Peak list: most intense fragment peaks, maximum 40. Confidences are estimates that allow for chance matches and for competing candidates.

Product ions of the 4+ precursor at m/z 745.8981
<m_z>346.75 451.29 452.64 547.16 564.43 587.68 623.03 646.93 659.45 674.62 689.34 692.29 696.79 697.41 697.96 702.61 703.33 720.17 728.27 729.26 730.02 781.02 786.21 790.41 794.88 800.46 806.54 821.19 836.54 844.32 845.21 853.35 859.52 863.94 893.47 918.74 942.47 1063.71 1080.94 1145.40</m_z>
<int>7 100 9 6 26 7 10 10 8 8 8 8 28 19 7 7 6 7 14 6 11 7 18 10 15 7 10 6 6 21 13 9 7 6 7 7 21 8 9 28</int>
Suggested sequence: (ac)-AEYGTLLQDLTNNITLEDLEQLK(tmtpro)
Conf.: fairly high, 90%
PTMs: acetylation on the N-terminus and a TMTpro tag on K23
Chemical formula: C125[13C]7H215N29[15N]2O46
Theoretical neutral mass: 2979.5613 Da
Precursor mass error: +0.7 ppm
Matched intensity: 38%
Backbone bonds with an ion: 6 of 22
Residues the ladder does not order: A1-L7, Q8-I14, T15-L19
Assigned peaks: y_3^2 at 346.75, y_1 at 451.29, y_2 at 564.43, b_7 at 790.41, b_14^2 at 794.88, b_15-18^2 at 836.54, b_19^2 at 1080.94, b_20^2 at 1145.40

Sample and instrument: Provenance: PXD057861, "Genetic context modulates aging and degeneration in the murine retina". Source organism: Mus musculus. Experimental condition: material: retina; mixed conditions: nine mouse strains at 4, 12 and 18 months, both sexes, plus pooled carrier channel. The protease here was trypsin. For these measurements the instrument was Orbitrap Eclipse and fragmentation was done by CID. The fragment scans are low resolution (about ±0.5 m/z).